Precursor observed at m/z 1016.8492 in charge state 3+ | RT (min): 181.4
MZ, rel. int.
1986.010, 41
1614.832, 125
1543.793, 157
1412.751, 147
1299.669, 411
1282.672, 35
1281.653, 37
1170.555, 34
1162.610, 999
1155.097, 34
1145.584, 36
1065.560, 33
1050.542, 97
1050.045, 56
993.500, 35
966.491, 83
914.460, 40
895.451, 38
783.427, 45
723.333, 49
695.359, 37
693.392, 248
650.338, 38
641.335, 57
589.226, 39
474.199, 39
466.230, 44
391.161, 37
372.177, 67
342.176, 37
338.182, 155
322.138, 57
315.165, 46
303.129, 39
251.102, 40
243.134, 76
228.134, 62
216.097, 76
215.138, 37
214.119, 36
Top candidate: TGYSTNVQVLEELAMLHPVASDLLEYR (prob. 0.99)
PTMs: none
Elemental formula: C135H214N34O44S
Theoretical neutral mass: 3047.5274 Da
Intensity explained: 92%
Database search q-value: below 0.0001
Source protein: DNA polymerase I (polA, Q8KBW5)
Residues: 624-650
Order not fixed by the main ion series: T1-Y3, S4-V7, Q8-V9, E11-L13, S21-D22, L23-E25, Y26-R27
Annotation:
214.119 internal NV
215.138 internal LE-CO
216.097 internal TN
228.134 internal VQ
243.134 internal LE
251.102 internal YS
303.129 internal STN
315.165 internal TNV
322.138 b(3)
338.182 y(2)
342.176 internal NVQ
372.177 internal LEE
391.161 b(4)-H2O
641.335 y(11)-H2O^2
650.338 y(11)^2
693.392 y(5)
723.333 b(7)
895.451 y(7)
966.491 y(8)
993.500 y(17)^2
1050.045 y(18)^2
1050.542 y(18)^2+i
1065.560 y(9)
1145.584 y(10)-NH3
1155.097 y(20)-NH3^2
1162.610 y(10)
1281.653 y(11)-H2O
1299.669 y(11)
1412.751 y(12)
1543.793 y(13)
1614.832 y(14)
1986.010 y(17)

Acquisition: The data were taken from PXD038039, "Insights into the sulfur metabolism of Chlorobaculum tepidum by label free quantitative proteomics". Sample: Chlorobaculum tepidum TLS. Sample conditions: material: whole cell lysate; time: 40 hours post incubation. Digestion of the proteins employed trypsin. The fragments were produced by HCD.